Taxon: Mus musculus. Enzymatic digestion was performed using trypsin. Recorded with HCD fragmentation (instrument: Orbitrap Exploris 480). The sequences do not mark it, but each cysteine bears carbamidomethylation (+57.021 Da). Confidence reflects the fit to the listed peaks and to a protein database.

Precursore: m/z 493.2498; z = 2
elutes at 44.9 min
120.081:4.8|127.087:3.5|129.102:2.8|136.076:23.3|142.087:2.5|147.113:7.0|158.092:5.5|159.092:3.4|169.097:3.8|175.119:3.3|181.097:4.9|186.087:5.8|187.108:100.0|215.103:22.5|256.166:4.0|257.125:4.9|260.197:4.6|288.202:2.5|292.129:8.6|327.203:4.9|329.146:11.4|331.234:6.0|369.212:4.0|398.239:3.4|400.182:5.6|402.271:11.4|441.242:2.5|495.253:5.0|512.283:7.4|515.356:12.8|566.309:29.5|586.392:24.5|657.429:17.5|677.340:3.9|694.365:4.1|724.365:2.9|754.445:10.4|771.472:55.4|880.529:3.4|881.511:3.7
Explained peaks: 175.12 (y1 +R), 566.31 (y4 +PFF), 694.37 (y5 +Q), 292.13 (b3 +GAY), 158.09 (y1-NH3), 677.34 (y5-NH3), 120.08 (F immonium), 136.08 (Y immonium)
First choice: GAYQPFFR (confidence 0.60)